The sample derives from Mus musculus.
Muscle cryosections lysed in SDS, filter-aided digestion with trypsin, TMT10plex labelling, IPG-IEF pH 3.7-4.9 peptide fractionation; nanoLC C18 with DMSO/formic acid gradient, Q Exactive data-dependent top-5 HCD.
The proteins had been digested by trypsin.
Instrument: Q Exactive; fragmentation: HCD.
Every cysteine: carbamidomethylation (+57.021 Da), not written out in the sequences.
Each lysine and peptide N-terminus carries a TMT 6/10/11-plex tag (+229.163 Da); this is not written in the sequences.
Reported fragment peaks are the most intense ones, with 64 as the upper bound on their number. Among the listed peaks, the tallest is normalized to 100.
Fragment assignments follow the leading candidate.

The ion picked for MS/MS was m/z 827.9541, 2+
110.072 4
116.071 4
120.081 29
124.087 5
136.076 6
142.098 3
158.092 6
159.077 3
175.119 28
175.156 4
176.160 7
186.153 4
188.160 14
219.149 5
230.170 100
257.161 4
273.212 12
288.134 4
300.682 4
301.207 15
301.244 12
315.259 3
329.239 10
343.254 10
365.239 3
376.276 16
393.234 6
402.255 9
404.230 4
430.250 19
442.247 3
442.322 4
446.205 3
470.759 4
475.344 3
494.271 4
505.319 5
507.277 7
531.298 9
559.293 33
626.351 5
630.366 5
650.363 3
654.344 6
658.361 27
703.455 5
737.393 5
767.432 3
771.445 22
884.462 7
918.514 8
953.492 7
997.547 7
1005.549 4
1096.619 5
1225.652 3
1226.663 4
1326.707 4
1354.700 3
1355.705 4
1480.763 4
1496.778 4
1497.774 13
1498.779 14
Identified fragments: 175.119 [y1 +R], 650.363 [y6], 737.393 [y7 +S], 884.462 [y8 +F], 997.547 [y9 +L], 1096.619 [y10 +V], 1225.652 [y11 +E], 1354.700 [y12 +E], 301.207 [b1 +A], 430.250 [b2 +E], 559.293 [b3 +E], 658.361 [b4 +V], 771.445 [b5 +L], 918.514 [b6 +F], 1005.549 [b7 +S], 158.092 [y1-NH3], 257.161 [y2-NH3], 404.230 [y3-NH3], 273.212 [a1], 402.255 [a2], 531.298 [a3], 630.366 [a4], 159.077 [int SA], 120.081 [F immonium], 230.170 [intact tag], 1226.663 [y11 M+1], 1355.705 [y12 M+1]
Proposed sequence: AEEVLFSAGTFVR, 99%
Modifications: only the fixed ones
Elemental formula: C73[13C]4H120N17[15N]O22
Cleavages seen: 8 of 12
Order not shown by the fragments: A8-V12
Likely also present: YNFIADVVEK/2 at m/z 828.48, with 376.276 [y1], 505.319 [y2], 507.277 [b2], 654.344 [b3], 703.455 [y4], 767.432 [b4], 953.492 [b6]